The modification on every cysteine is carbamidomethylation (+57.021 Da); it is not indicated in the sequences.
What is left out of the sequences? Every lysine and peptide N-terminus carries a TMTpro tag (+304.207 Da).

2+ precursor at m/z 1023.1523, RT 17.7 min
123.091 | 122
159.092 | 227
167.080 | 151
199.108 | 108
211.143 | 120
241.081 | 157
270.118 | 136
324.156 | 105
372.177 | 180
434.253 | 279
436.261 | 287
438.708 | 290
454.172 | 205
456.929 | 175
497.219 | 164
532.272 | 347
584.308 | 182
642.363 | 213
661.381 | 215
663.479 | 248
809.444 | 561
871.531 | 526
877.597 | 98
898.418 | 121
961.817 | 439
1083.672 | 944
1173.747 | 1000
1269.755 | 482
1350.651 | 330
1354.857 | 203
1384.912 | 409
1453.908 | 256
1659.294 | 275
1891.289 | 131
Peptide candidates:
  ENLPLIVWLLVK: 0.99
Modifications: only the fixed ones
Elemental formula: C87[13C]14H167N17[15N]4O22
Theoretical neutral mass: 2044.2946 Da
Precursor mass error: -2.2 ppm
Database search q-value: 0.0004
From protein: Dolichol-phosphate mannosyltransferase subunit 1 (DPM1, O60762)
Protein positions: 38-49
Neutral mass: 2044.290 Da
Order not shown by the fragments: N2-L3, P4-L5, I6-V7, L10-K12
Fragment annotation:
123.091 | 122 unassigned
159.092 | 227 W immonium
167.080 | 151 unassigned
199.108 | 108 unassigned
211.143 | 120 unassigned
241.081 | 157 unassigned
270.118 | 136 unassigned
324.156 | 105 unassigned
372.177 | 180 unassigned
434.253 | 279 b1
436.261 | 287 unassigned
438.708 | 290 unassigned
454.172 | 205 unassigned
456.929 | 175 unassigned
497.219 | 164 unassigned
532.272 | 347 unassigned
584.308 | 182 unassigned
642.363 | 213 unassigned
661.381 | 215 b3
663.479 | 248 y3
809.444 | 561 unassigned
871.531 | 526 b5
877.597 | 98 unassigned
898.418 | 121 unassigned
961.817 | 439 unassigned
1083.672 | 944 b7
1173.747 | 1000 unassigned
1269.755 | 482 b8
1350.651 | 330 unassigned
1354.857 | 203 unassigned
1384.912 | 409 y9
1453.908 | 256 unassigned
1659.294 | 275 unassigned
1891.289 | 131 unassigned

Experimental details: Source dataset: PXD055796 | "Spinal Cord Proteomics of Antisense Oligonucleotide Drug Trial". The sample originates from Homo sapiens. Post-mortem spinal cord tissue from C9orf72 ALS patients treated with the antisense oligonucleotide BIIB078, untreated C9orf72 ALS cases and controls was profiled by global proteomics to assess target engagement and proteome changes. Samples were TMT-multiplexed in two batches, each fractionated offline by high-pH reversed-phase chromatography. Recorded for this sample: run type: fraction series; material: spinal cord tissue; extract: high-pH reversed-phase peptide fraction; fraction: 62. Protease: trypsin. Fragmentation by HCD; spectra measured on Orbitrap Astral.